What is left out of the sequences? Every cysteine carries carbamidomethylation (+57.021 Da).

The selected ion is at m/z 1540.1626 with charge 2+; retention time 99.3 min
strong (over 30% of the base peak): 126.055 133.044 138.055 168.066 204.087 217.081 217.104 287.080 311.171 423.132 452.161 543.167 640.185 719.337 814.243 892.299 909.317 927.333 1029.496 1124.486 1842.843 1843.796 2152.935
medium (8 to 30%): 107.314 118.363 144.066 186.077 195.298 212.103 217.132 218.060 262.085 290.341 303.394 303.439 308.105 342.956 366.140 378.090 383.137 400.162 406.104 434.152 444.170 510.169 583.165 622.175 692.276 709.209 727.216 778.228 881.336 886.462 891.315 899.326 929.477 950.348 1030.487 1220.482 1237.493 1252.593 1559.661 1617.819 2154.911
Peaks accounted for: 1124.486 [y9], 1252.593 [y10], 1559.661 [y12], 1842.843 [y14], 218.060 [b2], 378.090 [b3], 640.185 [b5], 727.216 [b6], 814.243 [b7], 927.333 [b8], 1237.493 [b11], 622.175 [b5-H2O], 709.209 [b6-H2O], 909.317 [b8-H2O], 1220.482 [b11-NH3], 311.171 [PNV internal], 423.132 [CFD internal], 444.170 [PWC internal], 583.165 [CCFD internal], 719.337 [PWCFK internal], 133.044 [C(cam) immonium]
Rank 1: GCCFDSSIPNVPWCFKPLQETECTF (highly likely, 90%)
Modifications: only the fixed ones
Formula: C135H195N33O42S4
Monoisotopic mass: 3078.3020 Da
Precursor mass error: +2.8 ppm
Matched intensity: 36%
Bond coverage: 10 of 24
Protein's organism: Mus musculus

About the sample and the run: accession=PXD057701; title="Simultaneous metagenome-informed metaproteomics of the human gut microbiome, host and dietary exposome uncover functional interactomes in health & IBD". Species listed for the study: Homo sapiens and Mus musculus. Stool lysed in 5% SDS, S-trap tryptic digestion, Oasis HLB cleanup; nanoUPLC HSS T3 C18, 155 min gradient; Q Exactive HF-X data-dependent Top10 label-free acquisition. Digestion was done with trypsin. Acquired with HCD fragmentation.